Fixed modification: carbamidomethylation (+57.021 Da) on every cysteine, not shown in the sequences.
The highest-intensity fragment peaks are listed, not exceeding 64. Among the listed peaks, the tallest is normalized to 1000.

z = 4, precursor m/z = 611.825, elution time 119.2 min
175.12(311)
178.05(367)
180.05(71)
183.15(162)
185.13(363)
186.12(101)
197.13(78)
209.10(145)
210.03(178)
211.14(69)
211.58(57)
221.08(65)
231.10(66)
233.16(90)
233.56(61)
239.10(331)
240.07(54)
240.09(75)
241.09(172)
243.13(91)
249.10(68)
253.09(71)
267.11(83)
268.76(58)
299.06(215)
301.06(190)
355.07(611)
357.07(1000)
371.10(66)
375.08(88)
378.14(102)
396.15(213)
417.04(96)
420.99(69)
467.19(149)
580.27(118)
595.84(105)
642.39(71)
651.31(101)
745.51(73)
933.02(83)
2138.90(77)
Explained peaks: 175.12 y1; 185.13 b2; 580.27 b5; 595.84 y9²⁺; 651.31 b6; 933.02 y16²⁺
Suggested sequence: ALEEHAVFGKGDPLYLEMLRR (prob. 0.90)
PTMs: none
Formula: C110H174N30O31S
Theoretical neutral mass: 2443.2682 Da
Matched intensity: 16%
Backbone bonds with an ion: 5 of 20
Species: Leishmania tarentolae
Precursor neutral mass: 2443.271 Da

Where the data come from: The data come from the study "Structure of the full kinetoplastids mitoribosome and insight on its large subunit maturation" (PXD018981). Species listed for the study: Leishmania tarentolae and Trypanosoma cruzi cruzi. The digesting enzyme was trypsin. The instrument in this experiment was Q Exactive; ions were fragmented by HCD.